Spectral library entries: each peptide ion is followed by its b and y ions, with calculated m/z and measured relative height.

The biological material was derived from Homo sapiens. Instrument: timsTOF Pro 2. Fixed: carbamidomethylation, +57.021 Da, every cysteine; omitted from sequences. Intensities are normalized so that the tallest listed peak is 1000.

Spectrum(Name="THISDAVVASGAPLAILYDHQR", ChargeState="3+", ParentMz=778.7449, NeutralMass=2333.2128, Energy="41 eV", MZ=[724.362, 519.764, 613.338, 831.411, 944.495, 660.351, 412.219, 239.114, 555.283, 1015.532, 440.236, 555.263, 625.294, 1016.529, 992.018, 648.857, 720.883, 352.198, 823.431, 303.178, 805.936, 894.468, 1048.560, 1109.559, 1225.669, 554.257, 695.870, 981.500, 718.327, 1390.733, 603.809], ab=[1000, 817, 817, 746, 606, 577, 531, 501, 489, 485, 482, 479, 472, 453, 437, 430, 420, 378, 375, 371, 371, 349, 316, 303, 303, 293, 251, 238, 195, 176, 130], assignment=["b(7)", "b(11)^2", "y(10)^2", "y(6)", "y(7)", "b(14)^2", "b(8)^2", "b(2)", "b(12)^2", "y(8)", "y(3)", "y(4)", "b(6)", "b(20)^2", "y(19)^2", "y(11)^2", "y(13)^2", "b(3)", "b(8)", "y(2)", "y(15)^2", "b(9)", "y(20)^2", "b(12)", "y(10)", "b(5)", "b(15)^2", "b(10)", "y(5)", "b(15)", "b(13)^2"])

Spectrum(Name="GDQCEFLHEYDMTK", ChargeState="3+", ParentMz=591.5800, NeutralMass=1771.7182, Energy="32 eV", MZ=[656.798, 462.200, 923.393, 379.201, 518.742, 786.334, 1036.477, 736.813, 657.291, 494.228], ab=[1000, 842, 809, 758, 740, 642, 609, 586, 567, 330], assignment=["y(10)^2", "y(7)^2", "y(7)", "y(3)", "y(8)^2", "y(6)", "y(8)", "y(11)^2", "y(5)", "y(4)"])

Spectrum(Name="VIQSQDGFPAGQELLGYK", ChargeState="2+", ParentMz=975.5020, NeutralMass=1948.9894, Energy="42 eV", MZ=[1279.668, 480.282, 875.426, 428.250, 728.357, 1075.578, 671.336, 1394.695, 907.488, 1222.647], ab=[1000, 908, 882, 739, 723, 714, 647, 445, 437, 286], assignment=["y(12)", "y(4)", "b(8)", "b(4)", "b(7)", "y(10)", "b(6)", "y(13)", "y(8)", "y(11)"])

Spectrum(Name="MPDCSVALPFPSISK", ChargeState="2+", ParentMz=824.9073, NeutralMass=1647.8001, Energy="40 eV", MZ=[690.259, 591.190, 531.314, 775.435, 1415.670, 1058.625, 959.556, 1305.687, 874.380, 888.519, 761.296, 504.158, 1145.656], ab=[1000, 803, 486, 323, 320, 306, 303, 303, 279, 241, 190, 173, 143], assignment=["b(6)", "b(5)", "y(5)", "y(7)", "b(13)", "y(10)", "y(9)", "y(12)", "b(8)", "y(8)", "b(7)", "b(4)", "y(11)"])

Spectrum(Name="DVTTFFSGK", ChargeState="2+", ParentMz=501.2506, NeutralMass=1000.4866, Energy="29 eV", MZ=[787.398, 686.351, 417.198, 438.235, 585.303, 215.103, 291.166, 316.150, 564.266], ab=[1000, 571, 349, 315, 275, 231, 189, 181, 135], assignment=["y(7)", "y(6)", "b(4)", "y(4)", "y(5)", "b(2)", "y(3)", "b(3)", "b(5)"])

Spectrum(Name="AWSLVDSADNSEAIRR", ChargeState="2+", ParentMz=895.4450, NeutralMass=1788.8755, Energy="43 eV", MZ=[845.459, 1233.582, 458.240, 1059.474, 672.335, 345.156], ab=[1000, 807, 731, 724, 662, 655], assignment=["y(7)", "y(11)", "b(4)", "b(10)", "b(6)", "b(3)"])

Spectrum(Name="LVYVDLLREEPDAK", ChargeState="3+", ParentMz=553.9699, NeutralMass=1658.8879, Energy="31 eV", MZ=[430.230, 724.375, 642.843, 213.160, 1284.679, 593.309, 688.315, 535.796, 773.909, 1070.584, 376.223, 757.398, 844.416, 1185.611, 957.500], ab=[1000, 938, 731, 567, 488, 430, 386, 365, 342, 313, 287, 228, 225, 216, 214], assignment=["y(4)", "y(12)^2", "y(11)^2", "b(2)", "y(11)", "y(10)^2", "y(6)", "y(9)^2", "y(13)^2", "y(9)", "b(3)", "b(13)^2", "y(7)", "y(10)", "y(8)"])

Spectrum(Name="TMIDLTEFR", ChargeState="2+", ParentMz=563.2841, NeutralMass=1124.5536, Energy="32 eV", MZ=[893.473, 780.389, 665.362, 552.278, 461.206, 451.230, 1024.513], ab=[1000, 590, 573, 493, 445, 405, 330], assignment=["y(7)", "y(6)", "y(5)", "y(4)", "b(4)", "y(3)", "y(8)"])

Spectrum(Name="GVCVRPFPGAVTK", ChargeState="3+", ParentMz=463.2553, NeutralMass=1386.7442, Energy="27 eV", MZ=[572.340, 616.334, 486.785, 536.319, 621.327, 416.196, 418.266, 1041.530, 816.461, 816.419, 719.409], ab=[1000, 773, 742, 693, 626, 600, 591, 529, 462, 396, 120], assignment=["y(6)", "y(11)^2", "y(9)^2", "y(10)^2", "b(12)^2", "b(4)", "y(4)", "b(10)", "y(8)", "b(7)", "y(7)"])

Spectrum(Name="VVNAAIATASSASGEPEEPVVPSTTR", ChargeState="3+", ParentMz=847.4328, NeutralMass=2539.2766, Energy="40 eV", MZ=[561.299, 660.367, 493.269, 606.317, 428.748, 313.187, 455.261, 639.382, 856.489, 742.865, 951.458, 778.384, 1340.669, 811.467, 986.977, 464.246, 1329.664, 985.531, 740.430, 568.345, 759.436, 1211.627, 898.499, 1043.519, 1397.691, 1484.723], ab=[1000, 834, 721, 697, 685, 666, 599, 579, 559, 504, 500, 484, 469, 445, 433, 390, 382, 370, 358, 350, 343, 335, 331, 236, 220, 193], assignment=["y(5)", "y(6)", "y(9)^2", "y(11)^2", "y(8)^2", "b(3)", "b(5)", "b(7)", "y(8)", "y(14)^2", "y(19)^2", "y(15)^2", "y(12)", "b(9)", "y(20)^2", "y(4)", "b(15)", "y(9)", "b(8)", "b(6)", "y(7)", "y(11)", "b(10)", "y(21)^2", "y(13)", "y(14)"])

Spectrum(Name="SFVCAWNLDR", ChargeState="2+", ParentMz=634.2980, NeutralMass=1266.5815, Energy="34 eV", MZ=[934.420, 494.207, 403.230, 517.273, 774.389, 703.352, 235.108], ab=[1000, 793, 755, 677, 555, 522, 478], assignment=["y(7)", "b(4)", "y(3)", "y(4)", "y(6)", "y(5)", "b(2)"])